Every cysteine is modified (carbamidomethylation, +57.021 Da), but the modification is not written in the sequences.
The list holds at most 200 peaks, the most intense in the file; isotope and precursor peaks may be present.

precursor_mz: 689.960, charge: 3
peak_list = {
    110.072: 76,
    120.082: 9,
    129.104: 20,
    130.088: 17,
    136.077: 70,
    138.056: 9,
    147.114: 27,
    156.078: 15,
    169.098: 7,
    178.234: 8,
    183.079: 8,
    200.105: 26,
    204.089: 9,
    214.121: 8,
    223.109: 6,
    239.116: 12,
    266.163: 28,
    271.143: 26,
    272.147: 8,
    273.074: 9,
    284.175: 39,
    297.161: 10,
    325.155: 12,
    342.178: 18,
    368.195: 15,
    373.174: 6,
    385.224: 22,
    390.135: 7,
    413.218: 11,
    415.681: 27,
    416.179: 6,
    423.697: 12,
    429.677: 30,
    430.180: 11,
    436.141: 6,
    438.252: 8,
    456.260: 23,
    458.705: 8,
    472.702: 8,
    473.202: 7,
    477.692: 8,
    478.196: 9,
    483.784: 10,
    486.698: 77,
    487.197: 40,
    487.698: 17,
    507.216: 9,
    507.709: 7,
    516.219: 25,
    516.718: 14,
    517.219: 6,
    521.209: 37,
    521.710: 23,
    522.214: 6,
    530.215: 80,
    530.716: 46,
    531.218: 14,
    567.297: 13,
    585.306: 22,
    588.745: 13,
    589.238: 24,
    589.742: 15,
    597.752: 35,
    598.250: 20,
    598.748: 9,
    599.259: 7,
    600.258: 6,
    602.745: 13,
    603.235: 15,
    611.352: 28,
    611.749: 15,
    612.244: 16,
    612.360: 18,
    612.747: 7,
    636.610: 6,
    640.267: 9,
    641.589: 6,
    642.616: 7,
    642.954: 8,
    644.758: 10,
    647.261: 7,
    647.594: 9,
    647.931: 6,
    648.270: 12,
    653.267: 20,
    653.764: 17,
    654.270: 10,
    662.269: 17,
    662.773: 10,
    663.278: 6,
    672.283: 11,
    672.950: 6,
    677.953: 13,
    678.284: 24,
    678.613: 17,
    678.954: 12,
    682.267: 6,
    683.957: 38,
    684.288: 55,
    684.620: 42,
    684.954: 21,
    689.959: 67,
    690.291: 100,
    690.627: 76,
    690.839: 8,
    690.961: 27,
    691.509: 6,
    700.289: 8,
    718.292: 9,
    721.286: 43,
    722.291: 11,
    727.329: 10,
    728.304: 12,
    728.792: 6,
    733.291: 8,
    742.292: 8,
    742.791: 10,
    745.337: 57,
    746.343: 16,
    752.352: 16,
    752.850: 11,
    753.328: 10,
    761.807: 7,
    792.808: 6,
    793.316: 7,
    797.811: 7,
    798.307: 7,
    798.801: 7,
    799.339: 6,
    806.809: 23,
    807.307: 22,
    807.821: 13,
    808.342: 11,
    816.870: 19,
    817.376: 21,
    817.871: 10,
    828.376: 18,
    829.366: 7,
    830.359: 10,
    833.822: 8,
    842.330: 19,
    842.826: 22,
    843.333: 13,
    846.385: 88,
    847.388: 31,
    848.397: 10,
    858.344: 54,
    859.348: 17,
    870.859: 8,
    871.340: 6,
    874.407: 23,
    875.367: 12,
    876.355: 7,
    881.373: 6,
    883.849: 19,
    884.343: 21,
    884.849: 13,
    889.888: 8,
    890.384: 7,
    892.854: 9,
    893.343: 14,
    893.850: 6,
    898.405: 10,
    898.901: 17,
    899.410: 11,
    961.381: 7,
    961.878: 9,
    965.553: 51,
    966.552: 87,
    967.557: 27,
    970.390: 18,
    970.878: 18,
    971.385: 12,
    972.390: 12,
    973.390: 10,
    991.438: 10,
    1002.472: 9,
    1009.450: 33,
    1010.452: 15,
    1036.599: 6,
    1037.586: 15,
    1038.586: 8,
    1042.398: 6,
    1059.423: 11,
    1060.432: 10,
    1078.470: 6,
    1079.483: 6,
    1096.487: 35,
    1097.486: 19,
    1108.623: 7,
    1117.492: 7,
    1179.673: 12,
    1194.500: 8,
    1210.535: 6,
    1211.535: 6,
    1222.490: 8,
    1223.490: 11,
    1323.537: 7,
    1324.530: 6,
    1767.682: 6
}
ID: (fo)-DEYERHNSYTCEATHK 90%
Molecular formula: C85H122N26O33S
Bond coverage: 14 of 15
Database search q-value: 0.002
Measured neutral mass: 2066.858 Da
Order not shown by the fragments: D1-E2
Identified fragments:
147.114,y_1
284.175,y_2
385.224,y_3
456.260,y_4
585.306,y_5
745.337,y_6
373.174,y_6++
846.385,y_7
423.697,y_7++
1009.450,y_8
1096.487,y_9
1210.535,y_10
752.352,y_12++
816.870,y_13++
898.405,y_14++
273.074,b_2
436.141,b_3
721.286,b_5
858.344,b_6
429.677,b_6++
486.698,b_7++
1059.423,b_8
530.215,b_8++
1222.490,b_9
611.749,b_9++
1323.537,b_10
662.269,b_10++
742.292,b_11++
806.809,b_12++
842.330,b_13++
892.854,b_14++
961.381,b_15++
129.104,y_1-H2O
130.088,y_1-NH3
266.163,y_2-H2O
368.195,y_3-NH3
438.252,y_4-H2O
567.297,y_5-H2O
727.329,y_6-H2O
728.304,y_6-NH3
828.376,y_7-H2O
829.366,y_7-NH3
991.438,y_8-H2O
1078.470,y_9-H2O
889.888,y_14-NH3++
477.692,b_7-H2O++
1042.398,b_8-NH3
521.209,b_8-H2O++
602.745,b_9-H2O++
603.235,b_9-NH3++
653.267,b_10-H2O++
797.811,b_12-H2O++
833.822,b_13-NH3++
1767.682,b_14-NH3
883.849,b_14-H2O++
1194.500,a_9
683.957,precursor-H2O+++
684.288,precursor-NH3+++
689.959,precursor+++
239.116,int(TH)
110.072,imm. H
136.077,imm. Y
430.180,b_6++ M+1
478.196,b_7-H2O++ M+1
487.197,b_7++ M+1
487.698,b_7++ M+2
521.710,b_8-H2O++ M+1
522.214,b_8-H2O++ M+2
530.716,b_8++ M+1
531.218,b_8++ M+2
653.764,b_10-H2O++ M+1
654.270,b_10-H2O++ M+2
662.773,b_10++ M+1
663.278,b_10++ M+2
684.620,precursor-NH3+++ M+1
684.954,precursor-NH3+++ M+2
690.291,precursor+++ M+1
690.627,precursor+++ M+2
690.961,precursor+++ M+3
722.291,b_5 M+1
742.791,b_11++ M+1
746.343,y_6 M+1
752.850,y_12++ M+1
798.307,b_12-H2O++ M+1
798.801,b_12-H2O++ M+2
807.307,b_12++ M+1
817.376,y_13++ M+1
817.871,y_13++ M+2
842.826,b_13++ M+1
843.333,b_13++ M+2
847.388,y_7 M+1
848.397,y_7 M+2
859.348,b_6 M+1
890.384,y_14-NH3++ M+1
898.901,y_14++ M+1
899.410,y_14++ M+2
961.878,b_15++ M+1
1010.452,y_8 M+1
1060.432,b_8 M+1
1079.483,y_9-H2O M+1
1097.486,y_9 M+1
1211.535,y_10 M+1
1223.490,b_9 M+1
1324.530,b_10 M+1

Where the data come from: Sample species: Homo sapiens. The sample: strain: HEK293T; material: cells; extract: anti-Flag M2 immunoprecipitate, SDS-PAGE gel; method: LCQ Classic ion trap MS/MS. The proteins had been digested by trypsin. Fragment ions were generated by HCD.